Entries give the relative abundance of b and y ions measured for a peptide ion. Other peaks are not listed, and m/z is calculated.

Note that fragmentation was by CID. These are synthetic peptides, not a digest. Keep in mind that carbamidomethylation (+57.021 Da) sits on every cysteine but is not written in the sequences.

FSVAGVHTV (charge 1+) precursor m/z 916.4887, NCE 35
> 356.193	35 y3
> 455.261	2 y4
> 512.283	16 y5
> 561.303	4 b6
> 583.320	22 y6
> 682.388	15 y7
> 698.362	80 b7
> 769.420	3 y8
> 799.410	100 b8

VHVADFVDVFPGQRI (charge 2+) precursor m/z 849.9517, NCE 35
> 237.135	1 b2
> 288.203	1 y2
> 336.203	16 b3
> 407.240	3 b4
> 473.283	3 y4
> 522.267	9 b5
> 570.336	100 y5
> 589.322	1 y10^2
> 669.336	17 b6
> 717.404	68 y6
> 768.404	29 b7
> 784.404	14 b14^2
> 800.418	14 y14^2
> 816.473	25 y7
> 883.431	21 b8
> 931.500	40 y8
> 982.499	53 b9
> 1030.568	25 y9
> 1129.568	88 b10
> 1177.636	22 y10
> 1226.620	2 b11
> 1292.663	17 y11
> 1363.700	32 y12
> 1411.700	3 b13
> 1462.769	31 y13

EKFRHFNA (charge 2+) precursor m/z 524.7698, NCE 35
> 204.098	10 y2
> 258.145	2 b2
> 351.166	10 y3
> 396.201	1 y6^2
> 405.213	7 b3
> 423.224	19 b6^2
> 460.248	44 y7^2
> 480.246	100 b7^2
> 488.225	15 y4
> 561.314	7 b4
> 644.326	12 y5
> 698.373	24 b5
> 791.395	39 y6
> 845.442	20 b6
> 919.490	1 y7